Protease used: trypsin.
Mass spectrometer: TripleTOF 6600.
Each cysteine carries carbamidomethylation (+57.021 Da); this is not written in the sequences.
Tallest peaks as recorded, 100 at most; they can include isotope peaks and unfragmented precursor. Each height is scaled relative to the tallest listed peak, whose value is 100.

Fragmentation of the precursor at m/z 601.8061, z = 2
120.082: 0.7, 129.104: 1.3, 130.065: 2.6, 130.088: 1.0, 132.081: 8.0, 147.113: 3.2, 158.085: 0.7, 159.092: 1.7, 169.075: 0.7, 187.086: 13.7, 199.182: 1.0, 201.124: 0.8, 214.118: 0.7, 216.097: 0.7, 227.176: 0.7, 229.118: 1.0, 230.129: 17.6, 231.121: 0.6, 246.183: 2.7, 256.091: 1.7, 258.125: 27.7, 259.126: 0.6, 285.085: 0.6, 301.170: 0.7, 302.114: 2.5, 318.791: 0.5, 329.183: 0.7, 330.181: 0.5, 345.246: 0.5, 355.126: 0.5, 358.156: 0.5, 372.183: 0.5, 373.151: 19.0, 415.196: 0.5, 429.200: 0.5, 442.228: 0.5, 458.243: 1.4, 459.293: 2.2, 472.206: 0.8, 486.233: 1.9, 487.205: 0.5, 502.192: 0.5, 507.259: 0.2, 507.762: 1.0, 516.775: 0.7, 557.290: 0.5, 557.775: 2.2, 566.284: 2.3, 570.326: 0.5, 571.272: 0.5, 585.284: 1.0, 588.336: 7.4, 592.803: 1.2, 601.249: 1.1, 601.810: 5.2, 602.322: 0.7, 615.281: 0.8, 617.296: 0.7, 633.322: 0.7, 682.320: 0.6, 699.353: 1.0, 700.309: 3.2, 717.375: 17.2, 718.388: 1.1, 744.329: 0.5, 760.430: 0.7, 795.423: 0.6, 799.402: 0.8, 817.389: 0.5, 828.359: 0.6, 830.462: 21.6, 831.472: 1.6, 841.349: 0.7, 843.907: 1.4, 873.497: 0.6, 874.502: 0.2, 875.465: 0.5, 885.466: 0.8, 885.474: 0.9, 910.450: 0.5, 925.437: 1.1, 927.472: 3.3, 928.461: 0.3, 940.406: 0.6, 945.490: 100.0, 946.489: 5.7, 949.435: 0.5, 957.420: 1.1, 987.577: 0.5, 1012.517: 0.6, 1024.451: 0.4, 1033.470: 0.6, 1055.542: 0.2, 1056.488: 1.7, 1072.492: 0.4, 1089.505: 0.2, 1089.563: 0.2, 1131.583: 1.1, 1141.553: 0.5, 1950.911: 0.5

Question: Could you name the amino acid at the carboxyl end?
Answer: Residue: lysine (K).

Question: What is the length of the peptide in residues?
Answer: Peptide length = 10 residues.

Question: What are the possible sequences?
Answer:
#1 AWDLEENVVK (0.99)

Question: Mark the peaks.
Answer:
| m/z | ion |
|---|---|
| 945.49 | y8 |
| 258.13 | b2 |
| 830.46 | y7 |
| 373.15 | b3 |
| 230.13 | a2 |
| 717.38 | y6 |
| 588.34 | y5 |
| 946.49 | y8+i |
| 601.81 | prec^2 |
| 927.47 | y8-H2O |
| 147.11 | y1 |
| 246.18 | y2 |
| 302.11 | WD internal |
| 566.28 | y9^2 |
| 459.29 | y4 |
| 557.78 | y9-NH3^2 |
| 486.23 | b4 |
| 159.09 | imm(W) |
| 1056.49 | b9 |
| 831.47 | y7+i |
| 458.24 | a4 |
| 129.10 | y1-H2O |
| 592.80 | prec-H2O^2 |
| 1131.58 | y9 |
| 957.42 | b8 |
| 130.09 | y1-NH3 |
| 229.12 | DL internal |
| 201.12 | DL-CO internal |
| 472.21 | EENV internal |
| 615.28 | b5 |
| 214.12 | NV internal |
| 841.35 | b7-NH3 |
| 259.13 | b2+i |
| 940.41 | b8-NH3 |
| 487.21 | DLEE internal |
| 442.23 | ENVV internal |
| 345.25 | y3 |
| 415.20 | WDL internal |
| 557.29 | y9-H2O^2 |
| 570.33 | y5-H2O |
| 744.33 | b6 |
| 928.46 | y8-NH3 |

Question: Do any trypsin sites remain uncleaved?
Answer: None.